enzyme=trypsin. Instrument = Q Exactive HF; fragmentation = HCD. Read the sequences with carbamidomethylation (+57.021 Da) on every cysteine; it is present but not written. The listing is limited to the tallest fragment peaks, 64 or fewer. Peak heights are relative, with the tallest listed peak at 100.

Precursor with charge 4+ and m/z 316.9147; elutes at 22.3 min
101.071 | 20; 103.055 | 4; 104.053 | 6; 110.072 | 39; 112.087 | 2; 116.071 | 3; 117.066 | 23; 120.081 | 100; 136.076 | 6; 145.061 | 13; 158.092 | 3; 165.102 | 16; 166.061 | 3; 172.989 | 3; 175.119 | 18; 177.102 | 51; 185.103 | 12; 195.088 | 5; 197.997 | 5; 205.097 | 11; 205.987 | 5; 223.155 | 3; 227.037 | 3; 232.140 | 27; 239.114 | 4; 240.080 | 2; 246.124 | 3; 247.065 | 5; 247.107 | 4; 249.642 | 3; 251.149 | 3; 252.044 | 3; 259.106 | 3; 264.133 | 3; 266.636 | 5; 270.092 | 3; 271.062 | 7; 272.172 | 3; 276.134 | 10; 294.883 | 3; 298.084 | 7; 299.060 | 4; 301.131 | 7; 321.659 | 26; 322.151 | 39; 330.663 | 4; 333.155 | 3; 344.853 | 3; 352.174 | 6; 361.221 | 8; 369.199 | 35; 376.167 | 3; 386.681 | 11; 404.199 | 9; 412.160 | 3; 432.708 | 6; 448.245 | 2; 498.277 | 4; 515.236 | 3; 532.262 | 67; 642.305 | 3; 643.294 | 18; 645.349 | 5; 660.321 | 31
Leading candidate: MTHHLFHSVR
How sure: 75%
Runners-up: n/a
Neutral mass: 1263.630 Da
Labelled peaks: imm. F = 120.081, imm. H = 110.072, y1 = 175.119, a2 = 205.097, y3 = 361.221, imm. M = 104.053, y5 = 645.349, y4 = 498.277, y8^3+ = 344.853, y1-17 = 158.092, y4^2+ = 249.642, y7^2+ = 448.245, imm. R-17 = 112.087